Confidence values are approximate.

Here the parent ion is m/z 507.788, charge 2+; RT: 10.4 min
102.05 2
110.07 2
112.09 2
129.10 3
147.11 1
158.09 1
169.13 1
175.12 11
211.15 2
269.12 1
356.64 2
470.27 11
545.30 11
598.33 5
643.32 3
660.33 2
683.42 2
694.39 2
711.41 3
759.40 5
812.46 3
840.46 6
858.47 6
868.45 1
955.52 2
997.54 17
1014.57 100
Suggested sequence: RVVN[+0.9840]QLER
Match confidence: 0.99
Competing matches: n/a
Mods: deamidation on N4
Matched intensity: 82%
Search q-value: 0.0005
Residues whose order the peaks leave open: none
Matched peaks: 102.05 -> imm. E | 112.09 -> imm. R-NH3 | 175.12 -> y1 | 470.27 -> b4 | 545.30 -> y4 | 598.33 -> b5 | 660.33 -> y5 | 683.42 -> a6 | 694.39 -> b6-NH3 | 711.41 -> b6 | 759.40 -> y6 | 812.46 -> a7 | 840.46 -> b7 | 858.47 -> y7 | 1014.57 -> precursor

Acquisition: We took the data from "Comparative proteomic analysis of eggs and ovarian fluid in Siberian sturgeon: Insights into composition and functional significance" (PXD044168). Biological source: Acipenser baerii. Digested with trypsin. Instrument | Orbitrap Exploris 480.